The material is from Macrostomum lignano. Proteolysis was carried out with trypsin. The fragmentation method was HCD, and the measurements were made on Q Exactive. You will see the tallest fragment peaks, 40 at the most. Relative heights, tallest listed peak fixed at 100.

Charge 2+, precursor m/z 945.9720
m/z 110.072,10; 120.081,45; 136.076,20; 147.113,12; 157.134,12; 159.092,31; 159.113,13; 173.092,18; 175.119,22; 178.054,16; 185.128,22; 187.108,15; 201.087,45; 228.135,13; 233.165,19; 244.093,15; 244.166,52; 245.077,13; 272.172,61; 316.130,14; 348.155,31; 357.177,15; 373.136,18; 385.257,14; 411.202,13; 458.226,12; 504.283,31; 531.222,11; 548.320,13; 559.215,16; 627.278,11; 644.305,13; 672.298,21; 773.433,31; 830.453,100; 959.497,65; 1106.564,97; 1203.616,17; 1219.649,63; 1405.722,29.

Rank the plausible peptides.
IAGDEWLFEGPGAYIPR
Probability correct: 0.99

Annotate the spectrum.
y8+ 830.45
y10+ 1106.56
y9+ 959.50
y11+ 1219.65
y2+ 272.17
imm(F) 120.08
y7+ 773.43
imm(W) 159.09
y12+ 1405.72
b2+ 185.13
y1+ 175.12
b6+ 672.30
imm(Y) 136.08
internal-AGDE 373.14
b4+ 357.18
internal-AGD 244.09
internal-EW 316.13
y3+ 385.26
internal-DE 245.08
y4+ 548.32
a6+ 644.31
a2+ 157.13

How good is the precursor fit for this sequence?
Theory gives m/z 945.9729; the error is then -0.9 ppm.

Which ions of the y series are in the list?
y1, y2, y3, y4, y7, y8, y9, y10, y11 and y12.